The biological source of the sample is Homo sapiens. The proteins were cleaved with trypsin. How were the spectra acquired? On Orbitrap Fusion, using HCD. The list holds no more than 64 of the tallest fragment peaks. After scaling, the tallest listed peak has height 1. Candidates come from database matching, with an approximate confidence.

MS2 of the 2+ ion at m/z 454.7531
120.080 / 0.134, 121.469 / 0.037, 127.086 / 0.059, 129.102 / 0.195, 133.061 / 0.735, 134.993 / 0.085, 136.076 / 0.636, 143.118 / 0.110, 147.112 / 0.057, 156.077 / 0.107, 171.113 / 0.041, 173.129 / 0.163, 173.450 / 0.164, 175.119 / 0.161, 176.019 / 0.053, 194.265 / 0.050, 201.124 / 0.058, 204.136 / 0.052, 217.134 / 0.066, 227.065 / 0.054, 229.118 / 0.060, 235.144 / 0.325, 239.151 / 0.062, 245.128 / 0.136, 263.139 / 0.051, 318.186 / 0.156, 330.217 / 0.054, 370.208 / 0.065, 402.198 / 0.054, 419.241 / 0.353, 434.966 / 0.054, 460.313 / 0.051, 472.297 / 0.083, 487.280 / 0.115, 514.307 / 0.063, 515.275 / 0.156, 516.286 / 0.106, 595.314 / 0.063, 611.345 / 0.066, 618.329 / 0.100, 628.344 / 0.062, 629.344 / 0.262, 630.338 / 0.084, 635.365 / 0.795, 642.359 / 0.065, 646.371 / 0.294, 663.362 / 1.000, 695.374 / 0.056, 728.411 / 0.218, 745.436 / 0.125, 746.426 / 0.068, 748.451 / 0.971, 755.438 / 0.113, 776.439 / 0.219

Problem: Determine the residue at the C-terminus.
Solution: Asparagine, written N.

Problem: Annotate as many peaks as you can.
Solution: 133.061 y1 +N | 646.371 y5 | 745.436 y6 +V | 263.139 b2 +YV | 419.241 b3 +R | 663.362 b5 +PF | 776.439 b6 +L | 229.118 y2-NH3 | 629.344 y5-NH3 | 728.411 y6-NH3 | 245.128 b2-H2O | 235.144 a2 | 635.365 a5 | 748.451 a6 | 120.080 imm F | 136.076 imm Y

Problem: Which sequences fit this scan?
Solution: YVRPFLN
Estimated confidence: 99%